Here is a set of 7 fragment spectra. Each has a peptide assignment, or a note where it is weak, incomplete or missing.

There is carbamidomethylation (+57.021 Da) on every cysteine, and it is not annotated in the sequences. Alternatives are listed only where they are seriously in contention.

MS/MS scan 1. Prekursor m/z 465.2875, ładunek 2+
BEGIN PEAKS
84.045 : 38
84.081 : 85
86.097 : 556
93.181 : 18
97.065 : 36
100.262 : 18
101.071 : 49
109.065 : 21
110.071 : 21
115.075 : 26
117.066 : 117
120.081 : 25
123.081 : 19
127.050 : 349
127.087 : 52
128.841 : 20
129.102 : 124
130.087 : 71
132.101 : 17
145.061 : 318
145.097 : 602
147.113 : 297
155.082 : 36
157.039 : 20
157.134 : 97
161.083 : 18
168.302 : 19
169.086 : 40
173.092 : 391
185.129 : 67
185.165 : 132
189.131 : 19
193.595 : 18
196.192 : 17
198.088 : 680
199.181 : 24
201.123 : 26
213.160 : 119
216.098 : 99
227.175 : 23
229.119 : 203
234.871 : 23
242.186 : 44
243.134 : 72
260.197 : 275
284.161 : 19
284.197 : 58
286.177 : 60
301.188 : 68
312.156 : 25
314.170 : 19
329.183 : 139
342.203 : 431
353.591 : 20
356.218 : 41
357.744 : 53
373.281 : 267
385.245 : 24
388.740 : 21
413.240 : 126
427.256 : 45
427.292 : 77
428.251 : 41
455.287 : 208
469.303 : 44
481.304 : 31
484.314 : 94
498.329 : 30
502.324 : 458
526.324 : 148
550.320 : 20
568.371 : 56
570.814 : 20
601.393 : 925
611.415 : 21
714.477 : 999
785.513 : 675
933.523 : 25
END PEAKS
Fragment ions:
ion	m/z
imm(E-H2O)	84.045
imm(K-NH3)	84.081
imm(L/I)	86.097
y1-H2O	129.102
y1-NH3	130.087
y1	147.113
AL-CO internal	157.134
AL internal	185.129
LV-CO internal	185.165
LL-CO internal	199.181
VE-CO internal	201.123
LV internal	213.160
LL internal	227.175
VE internal	229.119
y2-H2O	242.186
EL internal	243.134
y2	260.197
ALV internal	284.197
LVE internal	342.203
ELL internal	356.218
y6^2	357.744
y3	373.281
ALVE internal	413.240
b4	427.256
LVEL internal	455.287
y4-H2O	484.314
y4	502.324
y5	601.393
y6	714.477
y7	785.513
Likeliest peptide: (ac)-TALVELLK as its M+1 isotope
Match confidence: 90%
Modifications: acetylation on the N-terminus
Formula: C43H77N9O13
Backbone bonds with an ion: 7 of 7
Residues the ladder does not order: none

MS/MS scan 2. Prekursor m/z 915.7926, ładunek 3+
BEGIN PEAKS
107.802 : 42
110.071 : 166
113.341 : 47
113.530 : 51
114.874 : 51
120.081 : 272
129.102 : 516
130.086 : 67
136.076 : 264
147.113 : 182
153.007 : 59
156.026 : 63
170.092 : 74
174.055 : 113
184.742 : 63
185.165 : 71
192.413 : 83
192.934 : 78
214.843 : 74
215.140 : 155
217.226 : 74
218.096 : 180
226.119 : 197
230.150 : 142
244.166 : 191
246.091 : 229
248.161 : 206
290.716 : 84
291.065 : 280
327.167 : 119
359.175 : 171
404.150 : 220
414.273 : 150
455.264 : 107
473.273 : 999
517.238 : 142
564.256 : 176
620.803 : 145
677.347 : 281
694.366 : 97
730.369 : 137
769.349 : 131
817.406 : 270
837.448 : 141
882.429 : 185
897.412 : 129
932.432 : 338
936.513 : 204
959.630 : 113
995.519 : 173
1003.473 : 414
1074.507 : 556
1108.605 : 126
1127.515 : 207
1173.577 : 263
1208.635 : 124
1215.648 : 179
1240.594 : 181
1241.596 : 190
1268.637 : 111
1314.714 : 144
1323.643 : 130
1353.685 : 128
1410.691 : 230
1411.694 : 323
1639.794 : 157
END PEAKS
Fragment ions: nothing assigned
Likeliest peptide: no peptide assigned

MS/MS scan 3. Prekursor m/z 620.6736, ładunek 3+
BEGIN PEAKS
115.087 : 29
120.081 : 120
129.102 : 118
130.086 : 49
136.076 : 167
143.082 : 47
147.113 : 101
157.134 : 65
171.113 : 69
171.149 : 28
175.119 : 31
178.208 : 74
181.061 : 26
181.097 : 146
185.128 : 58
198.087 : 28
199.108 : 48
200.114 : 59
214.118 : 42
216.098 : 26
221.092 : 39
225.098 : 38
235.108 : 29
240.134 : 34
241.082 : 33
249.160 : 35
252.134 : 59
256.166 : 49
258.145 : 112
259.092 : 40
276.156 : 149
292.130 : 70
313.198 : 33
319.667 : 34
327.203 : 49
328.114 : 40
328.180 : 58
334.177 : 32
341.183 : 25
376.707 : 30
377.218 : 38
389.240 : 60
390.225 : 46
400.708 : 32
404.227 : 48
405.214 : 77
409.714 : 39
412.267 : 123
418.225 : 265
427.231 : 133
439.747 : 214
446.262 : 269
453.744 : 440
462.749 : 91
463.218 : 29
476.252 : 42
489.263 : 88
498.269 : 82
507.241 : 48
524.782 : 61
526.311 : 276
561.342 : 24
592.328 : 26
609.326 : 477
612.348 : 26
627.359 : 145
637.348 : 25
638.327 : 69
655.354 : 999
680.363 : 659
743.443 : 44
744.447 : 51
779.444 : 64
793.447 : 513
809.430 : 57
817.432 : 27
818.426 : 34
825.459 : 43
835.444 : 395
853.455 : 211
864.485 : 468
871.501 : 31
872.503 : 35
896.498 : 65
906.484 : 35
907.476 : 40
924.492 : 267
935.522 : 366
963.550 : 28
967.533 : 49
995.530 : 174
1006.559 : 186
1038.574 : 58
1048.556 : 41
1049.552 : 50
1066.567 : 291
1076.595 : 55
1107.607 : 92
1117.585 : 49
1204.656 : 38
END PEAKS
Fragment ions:
ion	m/z
AA-CO internal	115.087
y1-H2O	129.102
y1-NH3	130.086
imm(Y)	136.076
AA internal	143.082
y1	147.113
AL-CO internal	157.134
GI internal	171.113
PT-H2O internal	181.097
AL internal	185.128
PT internal	199.108
AAA internal	214.118
YG internal	221.092
AY internal	235.108
AAL internal	256.166
y2-H2O	258.145
y2	276.156
AYG internal	292.130
b5-NH3^2	319.667
AAAL internal	327.203
b5^2	328.180
YGI internal	334.177
PTAA internal	341.183
b6^2	376.707
y3	389.240
LAYG internal	405.214
b7-H2O^2	418.225
b7^2	427.231
y4	446.262
b8-H2O^2	453.744
b8^2	462.749
YGIE internal	463.218
b9-H2O^2	489.263
b9^2	498.269
b10-H2O^2	524.782
b4	526.311
y5	609.326
b5-H2O	637.348
b5-NH3	638.327
b5	655.354
y6	680.363
y7	793.447
a7	825.459
b7-H2O	835.444
b7	853.455
y8	864.485
a8	896.498
b8-H2O	906.484
b8-NH3	907.476
b8	924.492
y9	935.522
a9	967.533
b9	995.530
y10	1006.559
a10	1038.574
b10-H2O	1048.556
b10-NH3	1049.552
b10	1066.567
y11	1107.607
y12	1204.656
Likeliest peptide: (ac)-RIVN(deam)EPTAAALAYGIEK as its M+1 isotope
Match confidence: 90%
Modifications: acetylation on the N-terminus and deamidation on N4
Formula: C83H135N21O27
Backbone bonds with an ion: 13 of 16
Residues the ladder does not order: R1-N4

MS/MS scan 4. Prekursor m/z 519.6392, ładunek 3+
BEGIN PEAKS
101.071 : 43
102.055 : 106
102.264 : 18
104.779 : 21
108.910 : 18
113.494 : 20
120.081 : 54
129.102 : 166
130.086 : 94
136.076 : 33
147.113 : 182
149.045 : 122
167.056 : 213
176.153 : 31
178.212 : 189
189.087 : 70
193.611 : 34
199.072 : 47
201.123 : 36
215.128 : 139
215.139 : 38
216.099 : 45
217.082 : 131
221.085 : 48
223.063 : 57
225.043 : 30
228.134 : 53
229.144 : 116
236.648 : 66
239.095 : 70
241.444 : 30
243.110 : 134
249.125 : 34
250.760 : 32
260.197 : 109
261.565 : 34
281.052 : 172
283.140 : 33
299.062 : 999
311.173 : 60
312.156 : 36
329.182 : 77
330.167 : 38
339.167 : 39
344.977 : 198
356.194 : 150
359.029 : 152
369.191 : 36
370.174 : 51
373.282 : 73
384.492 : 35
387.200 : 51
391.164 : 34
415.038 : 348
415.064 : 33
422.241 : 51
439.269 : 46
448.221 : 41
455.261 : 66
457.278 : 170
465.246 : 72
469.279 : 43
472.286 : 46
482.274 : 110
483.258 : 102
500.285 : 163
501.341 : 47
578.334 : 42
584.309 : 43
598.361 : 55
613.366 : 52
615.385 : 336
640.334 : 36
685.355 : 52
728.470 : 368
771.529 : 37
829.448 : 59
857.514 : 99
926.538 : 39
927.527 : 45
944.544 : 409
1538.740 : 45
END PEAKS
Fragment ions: nothing assigned
Likeliest peptide: no reliable match

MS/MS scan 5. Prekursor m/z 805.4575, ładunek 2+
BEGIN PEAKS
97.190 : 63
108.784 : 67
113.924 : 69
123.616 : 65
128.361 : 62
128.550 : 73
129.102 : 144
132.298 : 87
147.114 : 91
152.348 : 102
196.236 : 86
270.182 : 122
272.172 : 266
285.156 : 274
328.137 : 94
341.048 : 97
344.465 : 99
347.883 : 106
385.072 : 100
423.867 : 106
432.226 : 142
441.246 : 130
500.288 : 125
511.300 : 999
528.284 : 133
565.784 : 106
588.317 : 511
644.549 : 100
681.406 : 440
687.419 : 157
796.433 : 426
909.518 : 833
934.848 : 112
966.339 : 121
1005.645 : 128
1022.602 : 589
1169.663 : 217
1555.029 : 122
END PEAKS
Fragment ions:
ion	m/z
y2	272.172
y5	511.300
y7	681.406
y8	796.433
y9	909.518
y10	1022.602
y11	1169.663
Likeliest peptide: (ac)-ILGN(deam)FILDGIPAAPR
Match confidence: 85%
Modifications: acetylation on the N-terminus and deamidation on N4
Formula: C75H120N18O21
Backbone bonds with an ion: 7 of 14
Residues the ladder does not order: I1-N4, G9-I10, P11-A13, P14-R15

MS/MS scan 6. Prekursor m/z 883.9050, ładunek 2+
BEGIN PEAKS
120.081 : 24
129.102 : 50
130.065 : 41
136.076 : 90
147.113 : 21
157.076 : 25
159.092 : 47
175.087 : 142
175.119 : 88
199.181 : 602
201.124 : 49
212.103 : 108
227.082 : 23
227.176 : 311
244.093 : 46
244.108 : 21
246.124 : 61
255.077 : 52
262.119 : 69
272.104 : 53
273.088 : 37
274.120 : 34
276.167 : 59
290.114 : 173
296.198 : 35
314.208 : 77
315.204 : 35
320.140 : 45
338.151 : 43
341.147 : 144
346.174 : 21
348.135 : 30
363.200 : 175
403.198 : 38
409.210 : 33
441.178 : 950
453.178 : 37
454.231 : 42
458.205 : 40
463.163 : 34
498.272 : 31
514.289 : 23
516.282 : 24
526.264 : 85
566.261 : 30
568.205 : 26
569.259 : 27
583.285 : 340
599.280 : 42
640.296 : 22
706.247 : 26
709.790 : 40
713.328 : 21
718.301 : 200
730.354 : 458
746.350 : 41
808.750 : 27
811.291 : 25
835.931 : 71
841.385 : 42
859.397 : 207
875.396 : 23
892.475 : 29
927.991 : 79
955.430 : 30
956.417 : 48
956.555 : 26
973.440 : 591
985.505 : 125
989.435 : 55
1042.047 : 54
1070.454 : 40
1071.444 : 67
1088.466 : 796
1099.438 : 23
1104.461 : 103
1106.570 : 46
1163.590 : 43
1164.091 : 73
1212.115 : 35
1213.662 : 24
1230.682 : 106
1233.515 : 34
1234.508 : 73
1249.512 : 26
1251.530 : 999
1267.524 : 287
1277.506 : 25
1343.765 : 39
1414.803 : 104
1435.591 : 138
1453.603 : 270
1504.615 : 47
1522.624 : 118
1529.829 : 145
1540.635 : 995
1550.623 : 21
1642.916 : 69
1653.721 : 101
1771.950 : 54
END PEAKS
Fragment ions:
ion	m/z
imm(F)	120.081
imm(Y)	136.076
imm(W)	159.092
y1	175.119
a2	199.181
LS internal	201.124
b2	227.176
NE internal	244.093
SW(ox)-CO internal	262.119
SW(ox)-H2O internal	272.104
y2	276.167
SW(ox) internal	290.114
b3-H2O	296.198
b3	314.208
y3-NH3	346.174
y3	363.200
LSW(ox) internal	403.198
SW(ox)Y internal	453.178
b4-H2O	498.272
b4	516.282
y4	526.264
y5-NH3	566.261
SW(ox)YD internal	568.205
y5	583.285
y6-NH3	713.328
y11-H2O^2	718.301
y6	730.354
y7-H2O	841.385
y7	859.397
prec-NH3^2	875.396
y8-H2O	955.430
y8-NH3	956.417
y8	973.440
y9-H2O	1070.454
y9-NH3	1071.444
y9	1088.466
y10-H2O	1233.515
y10-NH3	1234.508
y10	1251.530
y11-H2O	1435.591
y11	1453.603
y12-H2O	1522.624
y12	1540.635
y13	1653.721
Likeliest peptide: ILSW(ox)YDNEFGYSTR
Match confidence: 99%
Modifications: oxidation on W4
Formula: C81H111N19O26
Backbone bonds with an ion: 13 of 13
Residues the ladder does not order: none

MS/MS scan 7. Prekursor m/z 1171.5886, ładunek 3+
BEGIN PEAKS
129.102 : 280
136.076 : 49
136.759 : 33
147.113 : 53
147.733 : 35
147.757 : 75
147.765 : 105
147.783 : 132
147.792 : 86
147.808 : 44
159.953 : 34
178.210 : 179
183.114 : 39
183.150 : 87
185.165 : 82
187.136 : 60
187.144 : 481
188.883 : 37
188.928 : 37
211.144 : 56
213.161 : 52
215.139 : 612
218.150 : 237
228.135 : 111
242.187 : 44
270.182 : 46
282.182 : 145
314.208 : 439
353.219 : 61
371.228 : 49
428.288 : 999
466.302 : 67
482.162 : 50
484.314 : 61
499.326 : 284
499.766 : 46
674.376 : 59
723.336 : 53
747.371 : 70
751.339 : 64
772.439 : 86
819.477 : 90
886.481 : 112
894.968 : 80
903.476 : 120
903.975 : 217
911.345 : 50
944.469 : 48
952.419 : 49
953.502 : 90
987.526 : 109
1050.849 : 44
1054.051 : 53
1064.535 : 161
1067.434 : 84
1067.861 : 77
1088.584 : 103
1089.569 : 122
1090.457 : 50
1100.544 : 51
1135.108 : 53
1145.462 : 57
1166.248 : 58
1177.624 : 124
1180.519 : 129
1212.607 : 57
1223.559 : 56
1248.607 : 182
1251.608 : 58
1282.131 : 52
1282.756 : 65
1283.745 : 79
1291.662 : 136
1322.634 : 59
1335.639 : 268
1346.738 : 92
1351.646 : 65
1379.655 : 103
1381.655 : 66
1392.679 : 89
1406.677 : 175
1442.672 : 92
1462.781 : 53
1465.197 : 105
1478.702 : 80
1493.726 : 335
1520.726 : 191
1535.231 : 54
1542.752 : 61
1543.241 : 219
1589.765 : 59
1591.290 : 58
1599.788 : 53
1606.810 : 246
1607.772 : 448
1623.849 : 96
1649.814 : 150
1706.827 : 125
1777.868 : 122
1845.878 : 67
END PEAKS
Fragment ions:
ion	m/z
y1-H2O	129.102
y1	147.113
PL-CO internal	183.150
IV-CO internal	185.165
a2	187.144
PL internal	211.144
IV internal	213.161
b2	215.139
y2	218.150
IN internal	228.135
LK internal	242.187
VLG internal	270.182
LAP internal	282.182
b3	314.208
APLA internal	353.219
y4	428.288
b5-H2O	466.302
NDHD internal	482.162
b5	484.314
y5	499.326
b14^2	747.371
y7	772.439
y8	886.481
b17-NH3^2	894.968
b17^2	903.476
b17^2 iso1	903.975
y9	987.526
b10	1064.535
y10	1088.584
y10 iso1	1089.569
b11	1177.624
b23^2	1212.607
y11	1248.607
y24^2	1282.131
b12	1291.662
y12	1335.639
y13	1406.677
y27^2	1465.197
b14	1493.726
y14	1520.726
b29^2	1542.752
y29^2	1543.241
b15-NH3	1589.765
b30^2	1591.290
y30^2	1599.788
b15	1606.810
y15	1607.772
y16	1706.827
y17	1777.868
Likeliest peptide: TIVLGVNDHDINSDLKAVSNASCTTNCLAPLAK as its M+1 isotope
Match confidence: 99%
Modifications: only the fixed ones
Formula: C147H247N43O52S2
Backbone bonds with an ion: 27 of 32
Residues the ladder does not order: T1-I2, N7-H9, S13-D14, C27-L28

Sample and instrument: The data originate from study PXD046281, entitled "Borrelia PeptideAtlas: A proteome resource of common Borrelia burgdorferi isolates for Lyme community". The sample is from Borreliella burgdorferi.